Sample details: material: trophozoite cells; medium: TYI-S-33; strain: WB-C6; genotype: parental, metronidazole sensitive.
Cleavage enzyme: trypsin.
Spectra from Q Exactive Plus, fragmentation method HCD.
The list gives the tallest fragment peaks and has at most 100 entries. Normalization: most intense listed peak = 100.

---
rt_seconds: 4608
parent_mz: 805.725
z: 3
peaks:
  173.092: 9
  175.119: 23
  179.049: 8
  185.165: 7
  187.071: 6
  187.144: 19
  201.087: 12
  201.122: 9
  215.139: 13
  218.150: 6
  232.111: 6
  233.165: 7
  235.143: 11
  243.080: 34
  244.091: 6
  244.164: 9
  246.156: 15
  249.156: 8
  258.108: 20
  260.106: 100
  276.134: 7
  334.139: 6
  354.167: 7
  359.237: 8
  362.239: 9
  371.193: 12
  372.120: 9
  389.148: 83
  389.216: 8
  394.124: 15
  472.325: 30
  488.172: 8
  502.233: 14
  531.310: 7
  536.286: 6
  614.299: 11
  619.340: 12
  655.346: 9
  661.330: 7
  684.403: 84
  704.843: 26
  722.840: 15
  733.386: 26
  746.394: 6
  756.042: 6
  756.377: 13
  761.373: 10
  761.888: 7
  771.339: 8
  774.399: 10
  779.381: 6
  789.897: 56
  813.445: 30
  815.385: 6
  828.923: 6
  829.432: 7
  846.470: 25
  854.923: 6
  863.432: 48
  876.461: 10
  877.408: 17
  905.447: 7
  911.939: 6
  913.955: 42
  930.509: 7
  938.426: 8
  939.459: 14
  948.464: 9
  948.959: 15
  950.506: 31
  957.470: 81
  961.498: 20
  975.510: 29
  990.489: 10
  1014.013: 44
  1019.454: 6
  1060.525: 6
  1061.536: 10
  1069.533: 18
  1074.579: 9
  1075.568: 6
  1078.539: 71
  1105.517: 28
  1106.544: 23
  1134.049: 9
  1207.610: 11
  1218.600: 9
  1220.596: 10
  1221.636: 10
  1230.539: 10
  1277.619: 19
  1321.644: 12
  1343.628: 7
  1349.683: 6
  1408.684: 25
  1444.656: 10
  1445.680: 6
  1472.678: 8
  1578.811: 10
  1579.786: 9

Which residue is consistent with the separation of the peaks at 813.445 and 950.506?
That is a gap of 137.061, so it matches histidine (H) (residue mass 137.059).

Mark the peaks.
{"y1": 175.12, "int(LS)": 201.12, "a2": 232.11, "b2-NH3": 243.08, "int(NE)": 244.09, "y2": 246.16, "int(QE)": 258.11, "b2": 260.11, "y3": 359.24, "int(QEL)": 371.19, "b3-NH3": 372.12, "b3": 389.15, "y4": 472.33, "b4": 502.23, "y11²⁺": 661.33, "y6": 684.40, "y12²⁺": 704.84, "y14²⁺": 789.90, "y7": 813.45, "y15-NH3²⁺": 854.92, "y15²⁺": 863.43, "y16-NH3²⁺": 905.45, "y16²⁺": 913.96, "y17-H2O²⁺": 948.46, "y17-NH3²⁺": 948.96, "y8": 950.51, "y17²⁺": 957.47, "y18²⁺": 1014.01, "y9-NH3": 1061.54, "y19-H2O²⁺": 1069.53, "y19²⁺": 1078.54, "y20-NH3²⁺": 1134.05, "y10": 1207.61, "y11": 1321.64, "y12": 1408.68}

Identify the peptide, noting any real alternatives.
MQELSTFGLSNEQHEPDLIAR - 99%

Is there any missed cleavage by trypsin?
It has none.

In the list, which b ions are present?
b2, b3 and b4.

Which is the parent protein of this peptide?
Ankyrin repeat protein 1 (GL50803_00113622, A8BKY7, Giardia intestinalis), residues 562 to 582.